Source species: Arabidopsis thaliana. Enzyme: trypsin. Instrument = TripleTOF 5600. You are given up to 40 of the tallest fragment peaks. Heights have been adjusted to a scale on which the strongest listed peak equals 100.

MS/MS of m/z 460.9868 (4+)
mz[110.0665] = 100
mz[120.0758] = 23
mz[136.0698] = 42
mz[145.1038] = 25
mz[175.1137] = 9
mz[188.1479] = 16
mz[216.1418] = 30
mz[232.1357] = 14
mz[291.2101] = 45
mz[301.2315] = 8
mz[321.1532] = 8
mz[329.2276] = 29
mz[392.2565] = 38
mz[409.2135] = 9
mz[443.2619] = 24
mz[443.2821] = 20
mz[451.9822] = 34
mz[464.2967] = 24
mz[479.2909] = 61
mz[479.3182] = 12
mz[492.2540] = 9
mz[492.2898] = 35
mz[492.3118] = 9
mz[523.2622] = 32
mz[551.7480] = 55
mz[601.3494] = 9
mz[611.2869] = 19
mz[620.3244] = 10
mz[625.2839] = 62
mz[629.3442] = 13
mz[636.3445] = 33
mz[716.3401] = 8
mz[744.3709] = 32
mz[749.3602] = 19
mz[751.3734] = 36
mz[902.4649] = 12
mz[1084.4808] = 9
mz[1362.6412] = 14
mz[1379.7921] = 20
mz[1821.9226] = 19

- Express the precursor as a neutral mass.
  That works out to 1839.918 Da: (m/z − 1.00728) × 4.

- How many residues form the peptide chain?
  It has 13 residues.

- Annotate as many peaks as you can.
  291.2101 -> y1, 392.2565 -> y2, 479.2909 -> y3, 492.2540 -> b3, 551.7480 -> b8^2, 620.3244 -> b4, 625.2839 -> b9^2, 716.3401 -> b11-H2O^2, 749.3602 -> b5, 1084.4808 -> b8-H2O, 1362.6412 -> b10

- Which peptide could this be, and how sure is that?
  (+144.10)-SPYQEHTDFLSTK(+144.10)
Confidence: 99%
Probably mixed in: (+144.10)-ALYHDLNAYR (3+, m/z 460.58): 329.2276 -> b2, 492.2898 -> b3, 523.2622 -> y4, 636.3445 -> y5, 751.3734 -> y6